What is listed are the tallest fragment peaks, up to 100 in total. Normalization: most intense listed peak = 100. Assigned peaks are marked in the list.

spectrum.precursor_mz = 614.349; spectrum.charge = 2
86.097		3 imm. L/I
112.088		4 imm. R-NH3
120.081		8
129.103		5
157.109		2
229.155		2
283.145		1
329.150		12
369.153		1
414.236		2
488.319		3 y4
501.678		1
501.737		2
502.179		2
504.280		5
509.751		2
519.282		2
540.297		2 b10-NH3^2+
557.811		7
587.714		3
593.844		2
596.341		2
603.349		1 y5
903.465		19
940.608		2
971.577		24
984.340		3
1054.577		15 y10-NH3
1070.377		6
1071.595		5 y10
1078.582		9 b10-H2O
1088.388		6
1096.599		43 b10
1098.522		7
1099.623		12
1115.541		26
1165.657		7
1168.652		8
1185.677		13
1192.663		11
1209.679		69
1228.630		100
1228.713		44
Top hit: RPAGSRDTVRL (0.90)
Modified residues: none
Formula: C50H90N20O16
Monoisotopic mass: 1226.6844 Da
Bond coverage: 4 of 10
Protein: Zinc finger and BTB domain-containing protein 42 (ZBTB42, B2RXF5)
Protein positions: 56-66
Protein's organism: Homo sapiens
Neutral mass: 1226.683 Da

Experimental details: Taxonomy: Homo sapiens. Sample details: material: ovarian tumor tissue; clinical group: high-grade serous ovarian carcinoma; extract: MHC class I immunoprecipitated peptides (W6/32). Take into account that no protease digestion was applied to these peptides. Instrument = Q Exactive HF.